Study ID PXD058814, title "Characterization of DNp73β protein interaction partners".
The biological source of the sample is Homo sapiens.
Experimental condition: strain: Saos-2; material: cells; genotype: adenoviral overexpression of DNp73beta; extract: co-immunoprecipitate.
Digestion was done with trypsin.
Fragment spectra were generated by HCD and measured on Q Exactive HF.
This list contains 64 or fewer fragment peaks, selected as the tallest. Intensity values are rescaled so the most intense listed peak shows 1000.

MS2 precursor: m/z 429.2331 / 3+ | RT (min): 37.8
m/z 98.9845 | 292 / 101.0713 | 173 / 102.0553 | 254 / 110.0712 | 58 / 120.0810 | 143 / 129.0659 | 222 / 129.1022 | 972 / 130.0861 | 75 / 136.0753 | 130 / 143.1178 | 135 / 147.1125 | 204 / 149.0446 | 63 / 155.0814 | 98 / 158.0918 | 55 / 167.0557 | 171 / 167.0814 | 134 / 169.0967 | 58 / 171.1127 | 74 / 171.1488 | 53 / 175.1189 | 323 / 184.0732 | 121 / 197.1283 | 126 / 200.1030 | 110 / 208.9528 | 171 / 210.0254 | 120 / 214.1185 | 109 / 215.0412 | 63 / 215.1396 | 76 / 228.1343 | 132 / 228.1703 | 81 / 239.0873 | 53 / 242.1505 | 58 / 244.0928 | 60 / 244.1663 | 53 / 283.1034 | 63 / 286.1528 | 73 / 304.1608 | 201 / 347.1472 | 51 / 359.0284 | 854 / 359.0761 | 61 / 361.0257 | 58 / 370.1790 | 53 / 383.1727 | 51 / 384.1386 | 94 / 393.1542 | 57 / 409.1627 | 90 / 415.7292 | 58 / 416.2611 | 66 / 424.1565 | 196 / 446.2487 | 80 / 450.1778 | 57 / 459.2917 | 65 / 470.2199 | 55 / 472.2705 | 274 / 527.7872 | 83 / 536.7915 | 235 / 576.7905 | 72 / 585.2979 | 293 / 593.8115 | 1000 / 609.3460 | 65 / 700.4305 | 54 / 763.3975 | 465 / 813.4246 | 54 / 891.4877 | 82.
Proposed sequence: VNELREELQR (0.99)
Modified residues: none; Share of listed intensity explained: 31%; Protein's organism: Homo sapiens; Measured neutral mass: 1284.677 Da; Residues the ladder does not order: R5-E7, L8-Q9
Annotated peaks:
m/z 98.9845 | 292 <?> / 101.0713 | 173 <imm Q> / 102.0553 | 254 <imm E> / 110.0712 | 58 <?> / 120.0810 | 143 <?> / 129.0659 | 222 <?> / 129.1022 | 972 <?> / 130.0861 | 75 <?> / 136.0753 | 130 <?> / 143.1178 | 135 <?> / 147.1125 | 204 <?> / 149.0446 | 63 <?> / 155.0814 | 98 <?> / 158.0918 | 55 <y1-NH3+> / 167.0557 | 171 <?> / 167.0814 | 134 <?> / 169.0967 | 58 <?> / 171.1127 | 74 <?> / 171.1488 | 53 <?> / 175.1189 | 323 <y1+> / 184.0732 | 121 <?> / 197.1283 | 126 <?> / 200.1030 | 110 <?> / 208.9528 | 171 <?> / 210.0254 | 120 <?> / 214.1185 | 109 <b2+> / 215.0412 | 63 <?> / 215.1396 | 76 <?> / 228.1343 | 132 <?> / 228.1703 | 81 <?> / 239.0873 | 53 <?> / 242.1505 | 58 <?> / 244.0928 | 60 <?> / 244.1663 | 53 <?> / 283.1034 | 63 <?> / 286.1528 | 73 <y2-NH3+> / 304.1608 | 201 <?> / 347.1472 | 51 <?> / 359.0284 | 854 <?> / 359.0761 | 61 <?> / 361.0257 | 58 <?> / 370.1790 | 53 <?> / 383.1727 | 51 <?> / 384.1386 | 94 <?> / 393.1542 | 57 <?> / 409.1627 | 90 <?> / 415.7292 | 58 <y6++> / 416.2611 | 66 <y3+> / 424.1565 | 196 <?> / 446.2487 | 80 <?> / 450.1778 | 57 <?> / 459.2917 | 65 <?> / 470.2199 | 55 <?> / 472.2705 | 274 <y7++> / 527.7872 | 83 <y8-H2O++> / 536.7915 | 235 <y8++> / 576.7905 | 72 <?> / 585.2979 | 293 <y9-NH3++> / 593.8115 | 1000 <y9++> / 609.3460 | 65 <?> / 700.4305 | 54 <?> / 763.3975 | 465 <?> / 813.4246 | 54 <y6-NH3+> / 891.4877 | 82 <?>.